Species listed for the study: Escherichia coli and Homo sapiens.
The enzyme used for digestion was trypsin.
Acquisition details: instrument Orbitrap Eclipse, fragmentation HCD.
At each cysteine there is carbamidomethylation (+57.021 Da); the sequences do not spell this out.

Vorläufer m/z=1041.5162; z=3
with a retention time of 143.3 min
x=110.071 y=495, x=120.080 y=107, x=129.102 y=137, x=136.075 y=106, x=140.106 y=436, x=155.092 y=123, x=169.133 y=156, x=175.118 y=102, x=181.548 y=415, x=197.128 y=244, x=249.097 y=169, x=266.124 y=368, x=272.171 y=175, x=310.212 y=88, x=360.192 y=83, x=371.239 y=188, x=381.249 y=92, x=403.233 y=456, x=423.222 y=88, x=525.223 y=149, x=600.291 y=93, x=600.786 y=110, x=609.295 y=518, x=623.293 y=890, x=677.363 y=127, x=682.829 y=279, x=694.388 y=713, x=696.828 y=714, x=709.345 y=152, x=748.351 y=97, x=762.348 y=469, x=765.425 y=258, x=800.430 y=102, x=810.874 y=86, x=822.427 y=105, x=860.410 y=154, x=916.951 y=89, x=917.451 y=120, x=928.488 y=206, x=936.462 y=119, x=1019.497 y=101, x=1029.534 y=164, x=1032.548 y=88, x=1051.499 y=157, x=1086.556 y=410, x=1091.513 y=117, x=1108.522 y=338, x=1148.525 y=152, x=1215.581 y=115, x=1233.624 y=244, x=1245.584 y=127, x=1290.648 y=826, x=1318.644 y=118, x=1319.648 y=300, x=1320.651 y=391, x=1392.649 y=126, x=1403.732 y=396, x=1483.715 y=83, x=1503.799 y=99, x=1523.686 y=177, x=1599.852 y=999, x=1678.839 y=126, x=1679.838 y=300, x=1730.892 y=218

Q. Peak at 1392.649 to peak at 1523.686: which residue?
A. The gap comes to 131.037. The residue that fits is methionine (M), residue mass 131.040.

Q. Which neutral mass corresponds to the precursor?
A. From (m/z − 1.00728) × 3 we get 3121.527 Da.

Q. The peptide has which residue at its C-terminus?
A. R (arginine).

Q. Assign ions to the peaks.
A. 175.12 y1 +R | 272.17 y2 +P | 371.24 y3 +V | 694.39 y6 +PPE | 765.43 y7 +A | 928.49 y8 +Y | 1029.53 y9 +T | 1086.56 y10 +G | 1233.62 y11 +F | 1290.65 y12 +G | 1403.73 y13 +L | 1599.85 y15 +PV | 800.43 y15^2 | 1730.89 y16 +M | 266.12 b2 +HQ | 525.22 b4 +CV | 709.35 b5 +K(prop) | 822.43 b6 +L | 1051.50 b8 +ND | 1108.52 b9 +G | 1245.58 b10 +H | 623.29 b10^2 | 1392.65 b11 +F | 696.83 b11^2 | 1523.69 b12 +M | 762.35 b12^2 | 810.87 b13^2 +P | 860.41 b14^2 +V | 916.95 b15^2 +L | 677.36 y6-NH3 | 249.10 b2-NH3 | 169.13 internal PV-CO | 197.13 internal PV | 310.21 internal PVL | 423.22 internal PPEV | 110.07 imm. H | 120.08 imm. F | 136.08 imm. Y | 917.45 b15^2 13C

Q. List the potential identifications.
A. HQCVK(prop)LNDGHFMPVLGFGTYAPPEVPR, probability 90%

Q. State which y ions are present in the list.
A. y1, y2, y3, y6, y7, y8, y9, y10, y11, y12, y13, y15 and y16.

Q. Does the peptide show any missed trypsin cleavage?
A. No site was missed.

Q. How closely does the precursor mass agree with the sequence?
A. The calculated m/z is 1041.5161, so the error is 0.0 ppm.